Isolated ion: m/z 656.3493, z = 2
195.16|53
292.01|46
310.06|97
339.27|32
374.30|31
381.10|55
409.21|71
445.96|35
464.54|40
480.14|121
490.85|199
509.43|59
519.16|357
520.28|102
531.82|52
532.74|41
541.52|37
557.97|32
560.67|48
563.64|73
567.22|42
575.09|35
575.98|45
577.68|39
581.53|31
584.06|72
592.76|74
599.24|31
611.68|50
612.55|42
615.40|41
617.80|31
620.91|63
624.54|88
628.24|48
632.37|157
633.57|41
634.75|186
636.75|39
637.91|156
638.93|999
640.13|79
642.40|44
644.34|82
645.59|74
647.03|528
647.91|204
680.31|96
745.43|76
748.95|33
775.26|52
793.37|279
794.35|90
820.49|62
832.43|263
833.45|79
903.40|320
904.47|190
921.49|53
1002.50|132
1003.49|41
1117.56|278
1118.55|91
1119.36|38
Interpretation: GHDVASLLPSSTK, high
Modified residues: none; Molecular formula: C56H94N16O20; Calculated mass: 1310.6830 Da; Explained intensity: 51%; Measured neutral mass: 1310.684 Da; Order taken from the database: G1-H2, P9-K13
Ions assigned: b2 195.16, b3-H2O 292.01, b3 310.06, a4 381.10, b4 409.21, b5 480.14, y5 519.16, y5 13C 520.28, b6 567.22, y6 632.37, y6 13C 633.57, precursor-H2O 2+ 647.03, b7 680.31, y7 745.43, b8 793.37, b8 13C 794.35, y8 832.43, y8 13C 833.45, y9 903.40, y9 13C 904.47, y10 1002.50, y10 13C 1003.49, y11 1117.56, y11 13C 1118.55

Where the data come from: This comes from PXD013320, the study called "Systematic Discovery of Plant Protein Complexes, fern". The sample under study is from Ceratopteris richardii. Native protein complexes of fern (Ceratopteris richardii) frond extract were separated by size exclusion chromatography to profile co-fractionating proteins. Runs are consecutive fractions of a single separation, with no treatment comparison. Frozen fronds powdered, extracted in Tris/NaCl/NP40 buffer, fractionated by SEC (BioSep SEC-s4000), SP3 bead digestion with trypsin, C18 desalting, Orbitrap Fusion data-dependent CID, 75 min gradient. Conditions of this sample: run type: fraction series; material: frond extract; extract: native extract, size exclusion chromatography. Protease: trypsin. Run on Orbitrap Fusion. The fragment scans are low resolution (about ±0.5 m/z).